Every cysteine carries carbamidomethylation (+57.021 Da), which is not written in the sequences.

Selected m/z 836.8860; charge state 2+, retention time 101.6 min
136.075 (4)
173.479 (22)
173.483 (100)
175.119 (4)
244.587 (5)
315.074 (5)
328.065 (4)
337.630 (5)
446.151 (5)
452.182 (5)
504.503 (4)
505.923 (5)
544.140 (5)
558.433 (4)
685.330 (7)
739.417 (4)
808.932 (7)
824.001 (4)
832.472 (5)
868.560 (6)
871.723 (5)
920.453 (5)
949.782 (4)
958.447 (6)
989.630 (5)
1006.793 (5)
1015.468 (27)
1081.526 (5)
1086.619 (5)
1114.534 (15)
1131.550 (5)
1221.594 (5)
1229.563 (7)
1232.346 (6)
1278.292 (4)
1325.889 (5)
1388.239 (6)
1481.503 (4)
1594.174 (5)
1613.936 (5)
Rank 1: LSGDADVGCLFFSER - 90%
Modified residues: only the fixed ones
Formula: C72H109N19O25S
Mass error: +0.7 ppm
Intensity explained: 19%
Bond coverage: 6 of 14
Protein match: 3'(2'),5'-bisphosphate nucleotidase (CHLRE_01g030250v5, A8HQG9)
Position in protein: 180-194
Precursor neutral mass: 1671.757 Da
Fragment ions: y8 at 1015.47 | y9 at 1114.53 | y5 at 685.33 | y10 at 1229.56 | y7 at 958.45 | y1 at 175.12

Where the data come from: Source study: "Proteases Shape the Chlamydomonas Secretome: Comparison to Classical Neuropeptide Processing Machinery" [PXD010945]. The sample analysed here came from Chlamydomonas reinhardtii. The sample: material: soluble secretome of mating gametes; extract: SDS-PAGE gel slice, tryptic digest. Protein cleavage by trypsin. The instrument in this experiment was Orbitrap Fusion; ions were fragmented by HCD.